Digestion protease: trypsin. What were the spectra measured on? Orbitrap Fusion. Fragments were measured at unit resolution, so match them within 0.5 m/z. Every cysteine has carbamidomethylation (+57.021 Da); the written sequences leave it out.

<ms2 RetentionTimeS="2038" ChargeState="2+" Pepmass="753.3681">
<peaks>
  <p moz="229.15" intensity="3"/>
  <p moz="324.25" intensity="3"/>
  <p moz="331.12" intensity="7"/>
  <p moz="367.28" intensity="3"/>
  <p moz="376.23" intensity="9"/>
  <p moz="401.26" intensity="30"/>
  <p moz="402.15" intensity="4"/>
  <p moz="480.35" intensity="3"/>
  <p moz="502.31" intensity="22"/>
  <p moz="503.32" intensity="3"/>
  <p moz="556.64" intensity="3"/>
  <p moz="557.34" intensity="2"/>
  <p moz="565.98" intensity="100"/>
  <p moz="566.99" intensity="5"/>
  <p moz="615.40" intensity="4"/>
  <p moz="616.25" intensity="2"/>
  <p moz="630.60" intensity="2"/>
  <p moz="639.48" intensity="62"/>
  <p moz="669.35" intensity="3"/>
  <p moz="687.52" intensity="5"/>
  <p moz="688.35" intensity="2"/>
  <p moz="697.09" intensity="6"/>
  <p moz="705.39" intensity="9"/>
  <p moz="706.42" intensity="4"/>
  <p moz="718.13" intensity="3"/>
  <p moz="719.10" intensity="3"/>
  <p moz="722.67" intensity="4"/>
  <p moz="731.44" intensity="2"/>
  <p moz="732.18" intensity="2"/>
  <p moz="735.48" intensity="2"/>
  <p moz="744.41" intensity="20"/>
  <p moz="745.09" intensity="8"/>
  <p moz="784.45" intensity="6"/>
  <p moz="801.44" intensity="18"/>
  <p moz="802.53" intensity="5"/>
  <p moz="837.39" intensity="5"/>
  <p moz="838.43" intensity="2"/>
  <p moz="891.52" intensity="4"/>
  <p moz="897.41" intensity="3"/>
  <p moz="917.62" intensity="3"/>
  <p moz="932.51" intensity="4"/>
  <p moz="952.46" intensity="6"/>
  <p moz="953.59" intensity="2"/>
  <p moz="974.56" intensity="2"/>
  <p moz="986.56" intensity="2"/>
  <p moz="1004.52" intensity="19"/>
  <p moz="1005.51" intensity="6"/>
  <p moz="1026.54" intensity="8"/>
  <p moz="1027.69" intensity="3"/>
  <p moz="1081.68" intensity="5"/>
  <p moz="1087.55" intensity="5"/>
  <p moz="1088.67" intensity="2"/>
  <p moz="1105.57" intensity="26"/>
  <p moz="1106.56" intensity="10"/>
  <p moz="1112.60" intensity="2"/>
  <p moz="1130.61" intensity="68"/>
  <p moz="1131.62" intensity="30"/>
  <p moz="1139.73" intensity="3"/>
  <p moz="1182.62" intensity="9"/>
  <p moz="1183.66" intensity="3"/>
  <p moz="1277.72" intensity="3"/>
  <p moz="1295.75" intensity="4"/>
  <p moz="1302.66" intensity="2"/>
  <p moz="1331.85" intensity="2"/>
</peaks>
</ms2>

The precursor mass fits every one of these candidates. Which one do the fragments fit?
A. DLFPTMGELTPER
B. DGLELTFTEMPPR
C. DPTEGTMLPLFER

A.

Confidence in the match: 99%
Ions assigned:
mz,ion
229.15,b2+
376.23,b3+
401.26,y3+
402.15,y3+ M+1
502.31,y4+
503.32,y4+ M+1
565.98,y10++
615.40,y5+
616.25,y5+ M+1
639.48,y11++
705.39,b6+
706.42,b6+ M+1
784.45,y7-NH3+
801.44,y7+
802.53,y7+ M+1
891.52,b8+
932.51,y8+
986.56,b9-H2O+
1004.52,b9+
1005.51,b9+ M+1
1087.55,b10-H2O+
1088.67,b10-H2O+ M+1
1105.57,b10+
1106.56,b10+ M+1
1112.60,y10-H2O+
1130.61,y10+
1131.62,y10+ M+1
1277.72,y11+